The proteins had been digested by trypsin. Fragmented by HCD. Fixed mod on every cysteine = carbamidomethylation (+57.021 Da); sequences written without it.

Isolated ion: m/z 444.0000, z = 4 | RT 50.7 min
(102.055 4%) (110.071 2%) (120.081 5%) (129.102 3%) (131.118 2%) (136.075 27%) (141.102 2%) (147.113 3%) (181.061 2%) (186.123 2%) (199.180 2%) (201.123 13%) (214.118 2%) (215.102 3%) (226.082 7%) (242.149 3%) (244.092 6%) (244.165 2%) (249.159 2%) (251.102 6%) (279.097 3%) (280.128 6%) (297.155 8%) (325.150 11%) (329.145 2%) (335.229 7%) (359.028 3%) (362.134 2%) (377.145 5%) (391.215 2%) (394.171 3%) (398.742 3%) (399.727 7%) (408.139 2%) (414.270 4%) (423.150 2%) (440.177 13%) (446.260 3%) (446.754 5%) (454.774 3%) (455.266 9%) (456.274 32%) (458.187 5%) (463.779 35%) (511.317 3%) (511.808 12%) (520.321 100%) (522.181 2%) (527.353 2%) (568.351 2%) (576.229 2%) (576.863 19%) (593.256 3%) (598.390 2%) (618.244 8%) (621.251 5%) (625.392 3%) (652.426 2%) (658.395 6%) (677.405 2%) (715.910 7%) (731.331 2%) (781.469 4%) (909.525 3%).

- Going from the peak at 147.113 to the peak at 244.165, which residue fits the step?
  The interval measures 97.052 and matches proline (P), residue mass 97.053.

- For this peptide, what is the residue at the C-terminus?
  Lysine (K)

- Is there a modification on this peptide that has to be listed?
  None.

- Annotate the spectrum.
  147.113 → y1
244.165 → y2
335.229 → y5(2+)
463.779 → y7(2+)
520.321 → y8(2+)
576.863 → y9(2+)
658.395 → y10(2+)
715.910 → y11(2+)
244.092 → b2
458.187 → b4
621.251 → b5
129.102 → y1-18
652.426 → y5-17
781.469 → y6-17
909.525 → y7-17
454.774 → y7-18(2+)
455.266 → y7-17(2+)
511.317 → y8-18(2+)
511.808 → y8-17(2+)
568.351 → y9-17(2+)
226.082 → b2-18
325.150 → b3-18
440.177 → b4-18
102.055 → a1
593.256 → a5
186.123 → internal NV-28
214.118 → internal NV
215.102 → internal VD
242.149 → internal IQ
251.102 → internal DY-28
279.097 → internal DY
329.145 → internal NVD
136.075 → imm. Y

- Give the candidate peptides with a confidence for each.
  ENVDYIIQELRRPK [fairly confident, 90%]

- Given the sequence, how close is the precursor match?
  Taking 443.9968 as the calculated m/z, the error equals +7.2 ppm.